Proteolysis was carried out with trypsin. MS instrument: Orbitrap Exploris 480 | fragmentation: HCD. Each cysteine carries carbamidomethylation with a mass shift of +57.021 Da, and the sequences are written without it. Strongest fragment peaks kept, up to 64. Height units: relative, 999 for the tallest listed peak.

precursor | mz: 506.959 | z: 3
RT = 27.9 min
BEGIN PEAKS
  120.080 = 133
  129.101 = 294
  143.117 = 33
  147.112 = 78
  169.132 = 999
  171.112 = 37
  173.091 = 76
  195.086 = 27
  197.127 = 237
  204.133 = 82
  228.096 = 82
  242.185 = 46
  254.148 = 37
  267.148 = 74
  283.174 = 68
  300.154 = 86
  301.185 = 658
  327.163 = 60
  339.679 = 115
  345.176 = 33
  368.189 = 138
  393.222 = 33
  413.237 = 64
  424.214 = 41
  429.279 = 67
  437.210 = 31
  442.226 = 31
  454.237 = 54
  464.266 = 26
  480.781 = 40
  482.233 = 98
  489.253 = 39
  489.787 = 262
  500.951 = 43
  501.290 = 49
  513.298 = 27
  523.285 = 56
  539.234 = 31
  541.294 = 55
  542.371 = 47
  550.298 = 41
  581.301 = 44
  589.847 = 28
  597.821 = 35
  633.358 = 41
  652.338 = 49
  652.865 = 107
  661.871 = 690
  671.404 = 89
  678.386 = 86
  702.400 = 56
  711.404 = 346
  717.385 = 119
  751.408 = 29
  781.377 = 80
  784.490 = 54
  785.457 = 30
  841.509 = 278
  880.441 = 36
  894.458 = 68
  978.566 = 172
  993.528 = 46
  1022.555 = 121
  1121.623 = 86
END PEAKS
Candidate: PVGSTVHGIELKPGK, probability 99%
Modified residues: none
Molecular formula: C68H115N19O20
Explained intensity: 78%
Bonds covered: 14 of 14
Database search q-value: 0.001
Precursor neutral mass: 1517.855 Da
Peptide ends: one end was not made by the enzyme
Peaks accounted for:
mz,ion
147.112,y1 +K
204.133,y2 +G
301.185,y3 +P
429.279,y4 +K
671.404,y6 +EL
784.490,y7 +I
841.509,y8 +G
978.566,y9 +H
489.787,y9(2+)
589.847,y11(2+) +TV
633.358,y12(2+) +S
661.871,y13(2+) +G
711.404,y14(2+) +V
197.127,b2 +PV
254.148,b3 +G
442.226,b5 +ST
541.294,b6 +V
339.679,b7(2+) +H
368.189,b8(2+) +G
489.253,b10(2+) +IE
129.101,y1-H2O
283.174,y3-H2O
480.781,y9-H2O(2+)
652.865,y13-H2O(2+)
702.400,y14-H2O(2+)
424.214,b5-H2O
523.285,b6-H2O
169.132,a2
513.298,a6
500.951,precursor-H2O(3+)
143.117,internal GI-CO
171.112,internal GI
195.086,internal HG
242.185,internal LK
300.154,internal GIE
345.176,internal VGST
413.237,internal GIEL
437.210,internal HGIE
501.290,precursor-H2O(3+) isotope